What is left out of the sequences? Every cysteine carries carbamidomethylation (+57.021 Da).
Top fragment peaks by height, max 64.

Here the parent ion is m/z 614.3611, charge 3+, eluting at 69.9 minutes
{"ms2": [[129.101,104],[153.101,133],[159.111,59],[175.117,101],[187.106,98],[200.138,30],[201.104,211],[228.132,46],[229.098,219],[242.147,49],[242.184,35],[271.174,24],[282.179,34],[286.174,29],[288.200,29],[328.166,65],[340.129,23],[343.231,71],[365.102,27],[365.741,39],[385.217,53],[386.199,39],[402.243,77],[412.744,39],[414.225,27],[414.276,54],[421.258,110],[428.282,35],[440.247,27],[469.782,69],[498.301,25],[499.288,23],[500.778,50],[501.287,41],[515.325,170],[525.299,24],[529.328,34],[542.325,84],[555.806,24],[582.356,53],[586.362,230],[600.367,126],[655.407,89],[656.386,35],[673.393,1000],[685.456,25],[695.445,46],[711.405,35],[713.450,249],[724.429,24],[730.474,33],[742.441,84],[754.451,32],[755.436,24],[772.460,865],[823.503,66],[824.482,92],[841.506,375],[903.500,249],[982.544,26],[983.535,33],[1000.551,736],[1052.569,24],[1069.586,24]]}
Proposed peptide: VSLKTALQPMVSALNIR
Probability: 99%
Mass error: +0.6 ppm
Species: Homo sapiens
Measured neutral mass: 1840.061 Da
Ions assigned: 159.111: a2, 175.117: y1, 187.106: b2, 200.138: int LN-CO, 201.104: int PM-CO, 228.132: int LN, 229.098: int PM, 242.147: int LQ, 242.184: int LK, 271.174: y2-NH3, 282.179: b3-H2O, 286.174: int TAL, 288.200: y2, 328.166: int PMV, 343.231: int LKT, 385.217: y3-NH3, 386.199: int SALN, 402.243: y3, 412.744: b8-NH3++, 421.258: b8++, 428.282: b4, 469.782: b9++, 498.301: y4-NH3, 500.778: y9++, 515.325: y4, 529.328: b5, 555.806: y10-H2O++, 582.356: b6-H2O, 586.362: y5, 600.367: b6, 673.393: y6, 685.456: a7, 695.445: b7-H2O, 711.405: b14-H2O++, 713.450: b7, 754.451: y7-H2O, 755.436: y7-NH3, 772.460: y7, 823.503: b8-H2O, 824.482: b8-NH3, 841.506: b8, 903.500: y8, 982.544: y9-H2O, 1000.551: y9, 1052.569: b10-NH3

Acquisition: Species sampled: Homo sapiens. Sample conditions: material: urine; method: MStern blot, Q Exactive, 75 min gradient, DDA. Enzyme used for proteolysis: trypsin. For these spectra the fragmentation method was HCD.